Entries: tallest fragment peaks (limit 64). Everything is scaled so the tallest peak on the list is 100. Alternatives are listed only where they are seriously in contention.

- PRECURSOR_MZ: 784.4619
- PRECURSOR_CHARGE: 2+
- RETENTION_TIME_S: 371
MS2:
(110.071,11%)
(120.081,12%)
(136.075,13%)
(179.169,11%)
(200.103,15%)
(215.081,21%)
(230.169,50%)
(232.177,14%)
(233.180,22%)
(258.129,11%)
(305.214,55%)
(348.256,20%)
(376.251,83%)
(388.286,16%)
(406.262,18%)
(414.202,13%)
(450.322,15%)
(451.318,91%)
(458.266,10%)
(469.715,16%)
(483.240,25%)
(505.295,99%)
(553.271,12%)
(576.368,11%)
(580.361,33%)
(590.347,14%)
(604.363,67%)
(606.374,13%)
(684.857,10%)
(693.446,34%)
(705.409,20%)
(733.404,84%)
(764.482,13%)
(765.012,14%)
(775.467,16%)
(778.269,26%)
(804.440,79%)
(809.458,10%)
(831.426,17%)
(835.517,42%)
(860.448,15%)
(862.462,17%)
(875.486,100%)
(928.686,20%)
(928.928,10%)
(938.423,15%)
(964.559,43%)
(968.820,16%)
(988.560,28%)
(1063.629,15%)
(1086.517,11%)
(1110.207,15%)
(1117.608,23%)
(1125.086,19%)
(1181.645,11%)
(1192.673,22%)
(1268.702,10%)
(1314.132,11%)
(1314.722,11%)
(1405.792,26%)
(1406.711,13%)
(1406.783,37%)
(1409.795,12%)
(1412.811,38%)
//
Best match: [+304.2071]-AEVEAALEK[+304.2071], 99%
PTMs: a TMTpro tag on the N-terminus and a TMTpro tag on K9 | Monoisotopic mass: 1566.9114 Da | Precursor mass error: -1.4 ppm | Share of listed intensity explained: 57% | Cleavages seen: 8 of 8 | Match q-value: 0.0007 | Protein: Plectin (PLEC, Q15149) | Position in protein: 1500-1508 | Species: Homo sapiens | Observed mass: 1566.909 Da | Cleavage: one end was not made by the enzyme | Order not shown by the fragments: none
Assignments:
305.214 → tag ion
348.256 → a1
376.251 → b1
451.318 → y1
505.295 → b2
576.368 → a3
580.361 → y2
604.363 → b3
693.446 → y3
705.409 → a4
733.404 → b4
764.482 → y4
804.440 → b5
835.517 → y5
875.486 → b6
964.559 → y6
988.560 → b7
1063.629 → y7
1117.608 → b8
1192.673 → y8

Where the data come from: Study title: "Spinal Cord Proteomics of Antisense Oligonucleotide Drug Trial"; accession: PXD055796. Origin (species): Homo sapiens. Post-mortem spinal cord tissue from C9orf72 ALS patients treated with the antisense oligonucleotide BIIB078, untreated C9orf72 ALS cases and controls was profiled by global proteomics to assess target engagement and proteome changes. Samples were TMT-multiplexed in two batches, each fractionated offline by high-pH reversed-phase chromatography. Sample conditions: run type: fraction series; material: spinal cord tissue; extract: high-pH reversed-phase peptide fraction; fraction: 60. Enzymatic digestion was performed using trypsin. Fragmentation was carried out by HCD, with Orbitrap Astral as the instrument.